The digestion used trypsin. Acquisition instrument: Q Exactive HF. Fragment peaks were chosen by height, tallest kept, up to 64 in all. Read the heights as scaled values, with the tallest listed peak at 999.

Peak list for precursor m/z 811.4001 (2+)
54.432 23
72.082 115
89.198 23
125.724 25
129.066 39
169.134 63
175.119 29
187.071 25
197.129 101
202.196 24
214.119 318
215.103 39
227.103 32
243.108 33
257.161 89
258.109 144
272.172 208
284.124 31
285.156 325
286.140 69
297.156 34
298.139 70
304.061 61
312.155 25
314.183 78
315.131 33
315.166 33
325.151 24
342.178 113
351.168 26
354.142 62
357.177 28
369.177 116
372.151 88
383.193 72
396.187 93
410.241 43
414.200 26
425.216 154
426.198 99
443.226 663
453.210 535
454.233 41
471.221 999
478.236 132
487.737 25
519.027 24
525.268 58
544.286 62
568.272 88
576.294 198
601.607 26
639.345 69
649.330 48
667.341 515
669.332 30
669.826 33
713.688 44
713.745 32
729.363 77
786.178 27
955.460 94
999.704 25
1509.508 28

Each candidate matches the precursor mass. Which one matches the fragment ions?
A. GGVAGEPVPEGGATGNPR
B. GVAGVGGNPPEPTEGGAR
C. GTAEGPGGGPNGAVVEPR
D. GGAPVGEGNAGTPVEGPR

Best fit: A
Series b and y, matched ions: 14 for A, 3 for B, 2 for C and 3 for D.

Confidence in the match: firm, 99%
Annotation:
b6	471.22
a6	443.23
b6-18	453.21
b8	667.34
b4	285.16
b3	214.12
y2	272.17
y12^2+	576.29
int AGE	258.11
y10^2+	478.24
immonium V	72.08
b5	342.18
int PV	197.13
y10	955.46
a4	257.16
b7	568.27
a5	314.18
y8	729.36
int GEPV	383.19
a8	639.35
int PV-28	169.13
y5	544.29
b8-18	649.33
int AG	129.07
int EGGA	315.13
int EP	227.10
int GEP	284.12
y14^2+	669.33
y1	175.12
int VAGE	357.18
int GE	187.07